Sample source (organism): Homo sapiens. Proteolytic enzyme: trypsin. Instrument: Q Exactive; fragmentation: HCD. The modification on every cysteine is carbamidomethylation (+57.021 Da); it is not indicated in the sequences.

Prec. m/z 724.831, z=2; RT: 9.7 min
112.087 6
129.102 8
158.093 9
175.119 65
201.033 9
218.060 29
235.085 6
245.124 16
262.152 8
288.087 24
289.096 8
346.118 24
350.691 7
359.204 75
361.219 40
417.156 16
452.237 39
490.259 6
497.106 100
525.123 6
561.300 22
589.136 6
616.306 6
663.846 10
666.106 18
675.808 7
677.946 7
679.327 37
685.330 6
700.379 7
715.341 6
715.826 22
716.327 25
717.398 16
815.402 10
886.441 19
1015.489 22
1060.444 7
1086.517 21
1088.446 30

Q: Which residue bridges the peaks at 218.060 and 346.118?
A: The spacing comes out at 128.058. That corresponds to glutamine (Q), residue mass 128.059.

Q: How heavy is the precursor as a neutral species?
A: 1447.647 Da, where the mass equals 2 times (m/z − 1.00728).

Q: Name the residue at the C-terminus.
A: Arginine (R).

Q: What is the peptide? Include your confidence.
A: GCQAEADRAEVSR [confident]

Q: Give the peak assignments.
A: 112.09 is Imm-R-NH3; 158.09 is y1-NH3; 175.12 is y1; 218.06 is b2; 245.12 is y2-NH3; 262.15 is y2; 289.10 is CQ internal; 346.12 is b3; 350.69 is y6-NH3(2+); 359.20 is y6(2+); 361.22 is y3; 417.16 is b4; 452.24 is y8(2+); 490.26 is y4; 561.30 is y5; 616.31 is y11(2+); 700.38 is y6-NH3; 715.83 is prec-H2O(2+); 716.33 is prec-H2O(2+)+i; 717.40 is y6; 815.40 is y7-NH3; 886.44 is y8-NH3; 1015.49 is y9-NH3; 1060.44 is a10; 1086.52 is y10-NH3; 1088.45 is b10